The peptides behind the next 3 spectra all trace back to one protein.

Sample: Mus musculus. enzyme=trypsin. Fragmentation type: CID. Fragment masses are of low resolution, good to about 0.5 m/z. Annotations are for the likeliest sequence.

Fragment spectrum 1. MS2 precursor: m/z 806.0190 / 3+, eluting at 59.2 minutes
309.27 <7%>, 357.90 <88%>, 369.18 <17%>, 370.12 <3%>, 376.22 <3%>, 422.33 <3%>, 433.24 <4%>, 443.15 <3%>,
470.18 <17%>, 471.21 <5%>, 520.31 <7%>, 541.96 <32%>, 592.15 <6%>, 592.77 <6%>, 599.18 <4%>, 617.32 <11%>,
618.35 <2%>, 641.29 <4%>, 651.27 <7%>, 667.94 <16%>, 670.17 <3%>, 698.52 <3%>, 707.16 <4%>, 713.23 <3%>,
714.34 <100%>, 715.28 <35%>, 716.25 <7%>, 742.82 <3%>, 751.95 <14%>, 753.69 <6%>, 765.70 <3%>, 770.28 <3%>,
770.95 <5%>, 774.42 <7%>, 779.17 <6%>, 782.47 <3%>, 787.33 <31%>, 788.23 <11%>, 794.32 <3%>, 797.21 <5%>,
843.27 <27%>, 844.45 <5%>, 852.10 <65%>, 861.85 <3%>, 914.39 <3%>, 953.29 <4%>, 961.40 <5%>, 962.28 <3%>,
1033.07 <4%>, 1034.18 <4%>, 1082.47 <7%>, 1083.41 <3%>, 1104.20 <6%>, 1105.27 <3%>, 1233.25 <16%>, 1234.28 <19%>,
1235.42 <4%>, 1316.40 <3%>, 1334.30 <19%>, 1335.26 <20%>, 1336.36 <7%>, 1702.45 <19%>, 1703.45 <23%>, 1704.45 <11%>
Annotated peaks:
ion	m/z
y1	376.22
y2	433.24
y3	520.31
y5	714.34
y6	843.27
y7	914.39
y9	1082.47
y9^2	541.96
y10^2	592.15
b8	1033.07
b9	1104.20
b10	1233.25
b11	1334.30
b11^2	667.94
b13^2	751.95
b14^2	787.33
b15	1702.45
b15^2	852.10
y4-18	599.18
b11-18	1316.40
b12-18^2	707.16
b3-18 or y5^2	357.90
y4 or b10^2	617.32
y5 13C	715.28
y6 13C	844.45
y9 13C	1083.41
b9 13C	1105.27
b15 13C	1703.45
Assignment: (+42.01)-MDSHC(+57.02)EC(+57.02)AAETPAAEPPSGK(+229.16)
How sure: 99%

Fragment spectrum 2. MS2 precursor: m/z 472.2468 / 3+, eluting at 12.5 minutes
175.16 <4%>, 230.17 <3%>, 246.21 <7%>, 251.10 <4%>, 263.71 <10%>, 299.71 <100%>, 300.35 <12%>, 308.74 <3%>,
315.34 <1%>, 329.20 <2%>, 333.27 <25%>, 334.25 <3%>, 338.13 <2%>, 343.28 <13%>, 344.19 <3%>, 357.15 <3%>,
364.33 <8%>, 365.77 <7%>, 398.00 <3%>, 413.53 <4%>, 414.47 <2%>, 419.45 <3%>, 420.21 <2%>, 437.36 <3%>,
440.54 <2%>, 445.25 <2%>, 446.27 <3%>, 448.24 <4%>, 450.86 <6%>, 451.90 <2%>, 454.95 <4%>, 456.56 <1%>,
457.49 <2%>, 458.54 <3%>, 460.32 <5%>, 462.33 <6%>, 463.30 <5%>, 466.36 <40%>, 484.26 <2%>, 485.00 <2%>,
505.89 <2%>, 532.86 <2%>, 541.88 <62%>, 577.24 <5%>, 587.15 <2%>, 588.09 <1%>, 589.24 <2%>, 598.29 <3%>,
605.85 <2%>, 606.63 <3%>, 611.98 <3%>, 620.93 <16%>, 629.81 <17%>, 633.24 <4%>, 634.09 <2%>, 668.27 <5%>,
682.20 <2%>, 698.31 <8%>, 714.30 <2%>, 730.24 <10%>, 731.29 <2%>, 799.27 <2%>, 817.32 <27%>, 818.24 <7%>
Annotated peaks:
ion	m/z
y1	175.16
y3	333.27
y4	448.24
y6	633.24
y7	730.24
y7^2	365.77
y8	817.32
b3	598.29
b3^2	299.71
b4^2	343.28
b7^2	484.26
b8^2	541.88
b9^2	577.24
b10^2	620.93
b4-17	668.27
precursor-18^3	466.36
y6 13C	634.09
y7 13C	731.29
y8 13C	818.24
Assignment: (+229.16)-RPDSPGQDASR
How sure: 99%

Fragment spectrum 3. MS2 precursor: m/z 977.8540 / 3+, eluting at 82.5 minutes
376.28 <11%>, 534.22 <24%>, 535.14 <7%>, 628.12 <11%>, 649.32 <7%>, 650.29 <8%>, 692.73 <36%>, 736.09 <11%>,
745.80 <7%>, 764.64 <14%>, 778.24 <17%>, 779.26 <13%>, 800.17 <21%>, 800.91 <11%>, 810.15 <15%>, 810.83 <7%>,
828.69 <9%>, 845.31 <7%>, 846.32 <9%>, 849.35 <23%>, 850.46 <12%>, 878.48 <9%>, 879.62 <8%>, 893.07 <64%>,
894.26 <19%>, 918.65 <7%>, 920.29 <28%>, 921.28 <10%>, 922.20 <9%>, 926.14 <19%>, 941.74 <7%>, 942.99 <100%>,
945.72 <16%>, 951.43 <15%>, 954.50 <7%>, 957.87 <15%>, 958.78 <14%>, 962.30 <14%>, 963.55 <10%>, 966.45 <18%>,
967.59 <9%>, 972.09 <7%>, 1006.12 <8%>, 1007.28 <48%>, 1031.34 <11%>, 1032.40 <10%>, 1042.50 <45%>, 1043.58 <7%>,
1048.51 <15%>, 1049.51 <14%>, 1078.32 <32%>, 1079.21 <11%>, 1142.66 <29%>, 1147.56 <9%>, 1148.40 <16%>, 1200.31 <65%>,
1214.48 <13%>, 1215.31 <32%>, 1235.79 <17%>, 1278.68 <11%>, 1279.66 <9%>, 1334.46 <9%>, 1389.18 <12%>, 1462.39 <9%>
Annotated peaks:
ion	m/z
y1	376.28
y3	534.22
y4	649.32
y5	778.24
y6	849.35
y7	920.29
y8	1048.51
y9	1147.56
b3	845.31
b8^2	628.12
b9^2	692.73
b10^2	736.09
b11^2	764.64
b12^2	800.17
b13^2	828.69
b14^2	893.07
b15^2	942.99
b17^2	1042.50
y8-17	1031.34
precursor-18^3	972.09
y3 13C	535.14
y6 13C	850.46
y7 13C	921.28
Assignment: (+229.16)-EEK(+229.16)PGAALESGAGEVQAAEDASK(+229.16)
How sure: 99%

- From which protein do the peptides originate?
  APC membrane recruitment protein 2 (Amer2, Q8CCJ4).

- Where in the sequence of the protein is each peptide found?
  MDSHCECAAETPAAEPPSGK (38-57), RPDSPGQDASR (241-251), EEKPGAALESGAGEVQAAEDASK (300-322).

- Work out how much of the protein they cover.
  The protein has 672 residues and they cover 54 of them (8%).